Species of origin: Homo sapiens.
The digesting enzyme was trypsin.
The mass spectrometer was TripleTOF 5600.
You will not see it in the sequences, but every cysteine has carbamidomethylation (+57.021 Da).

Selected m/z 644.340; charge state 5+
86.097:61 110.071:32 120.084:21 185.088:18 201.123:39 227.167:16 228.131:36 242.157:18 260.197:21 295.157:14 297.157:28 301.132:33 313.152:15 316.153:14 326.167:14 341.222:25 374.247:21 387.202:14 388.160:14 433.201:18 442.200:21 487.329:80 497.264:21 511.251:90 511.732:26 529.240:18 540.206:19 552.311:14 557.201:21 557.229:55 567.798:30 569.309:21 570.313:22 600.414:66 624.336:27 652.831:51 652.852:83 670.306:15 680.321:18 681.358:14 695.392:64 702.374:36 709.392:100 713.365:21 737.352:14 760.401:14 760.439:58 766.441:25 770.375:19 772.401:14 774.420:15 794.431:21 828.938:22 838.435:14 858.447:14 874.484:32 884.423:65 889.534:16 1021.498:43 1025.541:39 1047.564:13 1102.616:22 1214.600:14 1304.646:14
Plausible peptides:
* HYLDQLNHILGILGSPSQEDLNCIINLK (very high, 99%)
Share of listed intensity explained: 54% | Bond coverage: 18 of 27 | Precursor neutral mass: 3216.664 Da | Residues whose order the peaks leave open: H1-Y2, L3-D4, Q5-L6, L13-G14, P16-E19, D20-L21, L27-K28
Fragment assignments: b12++ (709.392); b8++ (511.251); y4+ (487.329); y5+ (600.414); b7+ (884.423); imm L/I (86.097); y6+ (760.439); b11++ (652.831); b8+ (1021.498); b2+ (301.132); imm H (110.071); y7+ (874.484); b9++ (567.798); b10++ (624.336); internal IIN (341.222); b15-H2O++ (828.938); y9+ (1102.616); internal PSQE (442.200); y2+ (260.197); y3+ (374.247); b14++ (794.431); b6+ (770.375); b4+ (529.240); internal PSQ (313.152); internal PSQEDL (670.306); y13++ (772.401); y10-NH3+ (1214.600)